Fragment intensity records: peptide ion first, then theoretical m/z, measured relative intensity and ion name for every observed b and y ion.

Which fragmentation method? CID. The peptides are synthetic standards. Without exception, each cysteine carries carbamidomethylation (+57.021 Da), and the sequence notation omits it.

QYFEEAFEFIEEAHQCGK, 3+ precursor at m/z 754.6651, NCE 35
292.1292 Th, 19 (b2)
315.1448 Th, 19 (y5²⁺)
350.6634 Th, 25 (y6²⁺)
364.1649 Th, 50 (y3)
415.1847 Th, 24 (y7²⁺)
439.1976 Th, 15 (b3)
479.7060 Th, 43 (y8²⁺)
492.2235 Th, 79 (y4)
536.2480 Th, 55 (y9²⁺)
568.2402 Th, 11 (b4)
609.7822 Th, 112 (y10²⁺)
629.2824 Th, 141 (y5)
674.3035 Th, 116 (y11²⁺)
697.2828 Th, 22 (b5)
700.3195 Th, 109 (y6)
747.8377 Th, 43 (y12²⁺)
768.3199 Th, 30 (b6)
783.3563 Th, 458 (y13²⁺)
829.3621 Th, 122 (y7)
847.8776 Th, 951 (y14²⁺)
885.8859 Th, 18 (b14²⁺)
912.3989 Th, 754 (y15²⁺)
915.3883 Th, 4 (b7)
958.4047 Th, 171 (y8)
985.9331 Th, 999 (y16²⁺)
1044.4309 Th, 4 (b8)
1058.4413 Th, 77 (b17²⁺)
1067.4647 Th, 40 (y17²⁺)
1071.4888 Th, 58 (y9)
1191.4993 Th, 5 (b9)
1218.5571 Th, 30 (y10)
1304.5834 Th, 1 (b10)
1347.5997 Th, 7 (y11)
1433.6260 Th, 1 (b11)
1494.6682 Th, 2 (y12)
1565.7053 Th, 1 (y13)
1633.7057 Th, 1 (b13)
1694.7479 Th, 1 (y14)
1770.7646 Th, 1 (b14)

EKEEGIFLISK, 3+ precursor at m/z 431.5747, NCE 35
129.5760 Th, 13 (b2²⁺)
147.1128 Th, 20 (y1)
174.1181 Th, 7 (y3²⁺)
194.0974 Th, 1 (b3²⁺)
230.6601 Th, 106 (y4²⁺)
234.1448 Th, 109 (y2)
258.1448 Th, 9 (b2)
287.1294 Th, 5 (b5²⁺)
304.1943 Th, 997 (y5²⁺)
343.6714 Th, 70 (b6²⁺)
347.2289 Th, 437 (y3)
360.7364 Th, 76 (y6²⁺)
387.1874 Th, 16 (b3)
389.2471 Th, 20 (y7²⁺)
417.2056 Th, 62 (b7²⁺)
453.7684 Th, 2 (y8²⁺)
460.3130 Th, 443 (y4)
473.7477 Th, 54 (b8²⁺)
516.2300 Th, 32 (b4)
518.2897 Th, 14 (y9²⁺)
530.2897 Th, 22 (b9²⁺)
573.2515 Th, 25 (b5)
573.8057 Th, 24 (b10²⁺)
607.3813 Th, 999 (y5)
686.3356 Th, 61 (b6)
720.4655 Th, 13 (y6)
777.4869 Th, 7 (y7)
833.4039 Th, 18 (b7)
946.4880 Th, 4 (b8)

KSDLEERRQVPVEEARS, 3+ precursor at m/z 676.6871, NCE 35
216.1343 Th, 10 (b2)
262.1510 Th, 4 (y2)
287.1476 Th, 3 (b5²⁺)
296.1403 Th, 30 (y5²⁺)
331.1612 Th, 16 (b3)
333.1881 Th, 251 (y3)
394.2009 Th, 19 (y7²⁺)
429.7194 Th, 5 (b7²⁺)
444.2453 Th, 29 (b4)
462.2307 Th, 65 (y4)
507.7644 Th, 55 (y9²⁺)
507.7700 Th, 55 (b8²⁺)
573.2878 Th, 70 (b5)
585.8149 Th, 94 (y10²⁺)
591.2733 Th, 56 (y5)
621.3335 Th, 103 (b10²⁺)
669.8599 Th, 12 (b11²⁺)
690.3417 Th, 23 (y6)
702.3304 Th, 88 (b6)
719.3940 Th, 79 (b12²⁺)
728.3868 Th, 89 (y12²⁺)
783.9153 Th, 233 (b13²⁺)
787.3945 Th, 234 (y7)
848.4366 Th, 999 (b14²⁺)
849.4501 Th, 136 (y14²⁺)
858.4316 Th, 39 (b7)
883.9552 Th, 81 (b15²⁺)
886.4629 Th, 106 (y8)
906.9636 Th, 18 (y15²⁺)
950.4796 Th, 41 (y16²⁺)
962.0058 Th, 47 (b16²⁺)
1014.5214 Th, 42 (y9)
1014.5327 Th, 42 (b8)
1142.5913 Th, 1 (b9)
1170.6226 Th, 2 (y10)
1241.6597 Th, 1 (b10)
1326.7236 Th, 1 (y11)

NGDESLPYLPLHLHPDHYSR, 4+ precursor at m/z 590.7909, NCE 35
172.0717 Th, 19 (b2)
175.1190 Th, 3 (y1)
188.0959 Th, 1 (y4³⁺)
213.1108 Th, 7 (y3²⁺)
226.4382 Th, 1 (y5³⁺)
262.1510 Th, 7 (y2)
281.6403 Th, 33 (y4²⁺)
287.0986 Th, 44 (b3)
304.4755 Th, 2 (y7³⁺)
339.1537 Th, 8 (y5²⁺)
342.1702 Th, 3 (y8³⁺)
387.6801 Th, 115 (y6²⁺)
416.1412 Th, 78 (b4)
425.2143 Th, 30 (y3)
425.5511 Th, 30 (y10³⁺)
456.2096 Th, 10 (y7²⁺)
457.9021 Th, 68 (y11³⁺)
495.5967 Th, 80 (y12³⁺)
503.1732 Th, 31 (b5)
512.7516 Th, 19 (y8²⁺)
549.9512 Th, 35 (y13³⁺)
562.2732 Th, 131 (y4)
581.2811 Th, 89 (y9²⁺)
600.2968 Th, 28 (b16³⁺)
616.2573 Th, 57 (b6)
637.8231 Th, 13 (y10²⁺)
645.9831 Th, 5 (b17³⁺)
649.0075 Th, 298 (y16³⁺)
668.8303 Th, 4 (b12²⁺)
677.3002 Th, 47 (y5)
686.3495 Th, 999 (y11²⁺)
692.0217 Th, 264 (y17³⁺)
700.3376 Th, 5 (b18³⁺)
713.3101 Th, 20 (b7)
742.8915 Th, 124 (y12²⁺)
749.3712 Th, 218 (y19³⁺)
774.3529 Th, 26 (y6)
793.9017 Th, 83 (b14²⁺)
824.4232 Th, 58 (y13²⁺)
842.4281 Th, 11 (b15²⁺)
872.9495 Th, 408 (y14²⁺)
876.3734 Th, 70 (b8)
899.9416 Th, 13 (b16²⁺)
911.4119 Th, 6 (y7)
929.4916 Th, 10 (y15²⁺)
968.4710 Th, 1 (b17²⁺)
989.4575 Th, 15 (b9)
1024.4958 Th, 3 (y8)
1050.0027 Th, 1 (b18²⁺)
1123.5531 Th, 7 (y19²⁺)
1161.5548 Th, 1 (y9)

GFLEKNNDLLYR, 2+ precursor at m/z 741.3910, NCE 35
318.1812 Th, 87 (b3)
338.1823 Th, 114 (y2)
345.1845 Th, 3 (b6²⁺)
397.2138 Th, 1 (y6²⁺)
402.2060 Th, 8 (b7²⁺)
447.2238 Th, 70 (b4)
451.2664 Th, 128 (y3)
454.2352 Th, 5 (y7²⁺)
459.7194 Th, 2 (b8²⁺)
516.2615 Th, 5 (b9²⁺)
518.2827 Th, 231 (y8²⁺)
564.3504 Th, 517 (y4)
572.8035 Th, 2 (b10²⁺)
575.3188 Th, 28 (b5)
582.8040 Th, 153 (y9²⁺)
639.3461 Th, 394 (y10²⁺)
654.3351 Th, 11 (b11²⁺)
679.3774 Th, 107 (y5)
689.3617 Th, 78 (b6)
712.8802 Th, 70 (y11²⁺)
793.4203 Th, 251 (y6)
803.4046 Th, 34 (b7)
907.4632 Th, 999 (y7)
918.4316 Th, 256 (b8)
1031.5156 Th, 35 (b9)
1035.5582 Th, 447 (y8)
1144.5997 Th, 58 (b10)
1164.6007 Th, 215 (y9)
1277.6848 Th, 34 (y10)
1307.6631 Th, 48 (b11)
1424.7533 Th, 1 (y11)